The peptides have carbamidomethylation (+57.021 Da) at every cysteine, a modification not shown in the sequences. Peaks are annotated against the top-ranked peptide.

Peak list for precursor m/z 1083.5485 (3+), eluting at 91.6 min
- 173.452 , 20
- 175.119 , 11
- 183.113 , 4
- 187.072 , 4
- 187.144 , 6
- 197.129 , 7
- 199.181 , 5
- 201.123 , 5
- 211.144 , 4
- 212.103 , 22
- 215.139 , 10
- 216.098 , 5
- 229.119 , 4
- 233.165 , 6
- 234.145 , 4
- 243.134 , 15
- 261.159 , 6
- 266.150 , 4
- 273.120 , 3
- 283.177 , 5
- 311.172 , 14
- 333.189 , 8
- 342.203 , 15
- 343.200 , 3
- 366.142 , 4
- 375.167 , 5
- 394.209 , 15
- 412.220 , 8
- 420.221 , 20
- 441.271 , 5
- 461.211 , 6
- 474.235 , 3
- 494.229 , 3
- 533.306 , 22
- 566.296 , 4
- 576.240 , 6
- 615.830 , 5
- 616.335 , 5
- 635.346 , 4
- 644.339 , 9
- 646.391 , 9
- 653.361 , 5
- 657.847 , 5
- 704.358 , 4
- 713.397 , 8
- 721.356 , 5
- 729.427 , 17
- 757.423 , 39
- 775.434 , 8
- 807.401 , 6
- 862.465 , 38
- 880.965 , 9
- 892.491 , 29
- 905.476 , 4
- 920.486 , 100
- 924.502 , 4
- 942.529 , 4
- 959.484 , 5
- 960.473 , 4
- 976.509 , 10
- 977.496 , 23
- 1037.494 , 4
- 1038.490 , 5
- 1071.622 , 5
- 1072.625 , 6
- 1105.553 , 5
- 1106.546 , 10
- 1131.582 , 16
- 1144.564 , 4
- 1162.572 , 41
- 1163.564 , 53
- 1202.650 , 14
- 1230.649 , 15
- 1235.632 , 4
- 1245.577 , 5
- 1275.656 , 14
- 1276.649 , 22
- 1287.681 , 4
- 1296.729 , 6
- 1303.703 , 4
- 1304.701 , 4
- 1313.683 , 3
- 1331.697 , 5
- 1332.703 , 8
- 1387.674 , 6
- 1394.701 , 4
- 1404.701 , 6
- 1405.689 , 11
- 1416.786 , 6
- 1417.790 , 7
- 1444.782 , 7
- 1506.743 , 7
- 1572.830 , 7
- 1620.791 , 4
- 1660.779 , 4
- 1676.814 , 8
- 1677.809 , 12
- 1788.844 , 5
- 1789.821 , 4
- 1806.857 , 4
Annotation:
175.119: y1
333.189: y3
420.221: y4
533.306: y5
646.391: y6
775.434: y7
862.465: y8
976.509: y9
1105.553: y10
1162.572: y11
1275.656: y12
1404.701: y13
1676.814: y16
959.484: y18^2+
644.339: b6
757.423: b7
920.486: b8
1131.582: b10
566.296: b10^2+
1230.649: b11
615.830: b11^2+
1331.697: b12
1444.782: b13
1572.830: b14
1144.564: y11-18
1387.674: y13-17
1313.683: b12-18
729.427: a7
892.491: a8
1202.650: a11
1303.703: a12
1416.786: a13
183.113: internal VT-18
187.072: internal GE
187.144: internal TI-28
197.129: internal TI-18
201.123: internal VT
212.103: internal PN
215.139: internal TI
216.098: internal NT
243.134: internal EI
273.120: internal GNT
311.172: internal PNV
343.200: internal TLQ
375.167: internal YPN
412.220: internal PNVT
474.235: internal RDTT
653.361: internal PNVTLQ
616.335: b11^2+ isotope
1276.649: y12 isotope
1304.701: a12 isotope
1417.790: a13 isotope
1677.809: y16 isotope
Leading candidate: IGRDTTIYPNVTLQGNTEIGENSEILSGTR
Estimated probability: 99%
Modifications: none; Elemental formula: C137H226N40O51; Error: -2.6 ppm; Bond coverage: 20 of 29; Source protein: Bifunctional protein GlmU (glmU, Q8RHM3); Species: Fusobacterium nucleatum; Neutral mass: 3247.624 Da

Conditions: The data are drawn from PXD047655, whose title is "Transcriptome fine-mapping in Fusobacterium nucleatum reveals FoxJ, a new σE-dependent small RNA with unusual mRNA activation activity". The sample is from Fusobacterium nucleatum subsp. nucleatum ATCC 23726. Sample conditions: strain: ATCC 23726; material: cells; genome: NZ_CP028109.1. Proteins were subjected to digestion with trypsin. Spectra from Orbitrap Fusion, fragmentation method HCD.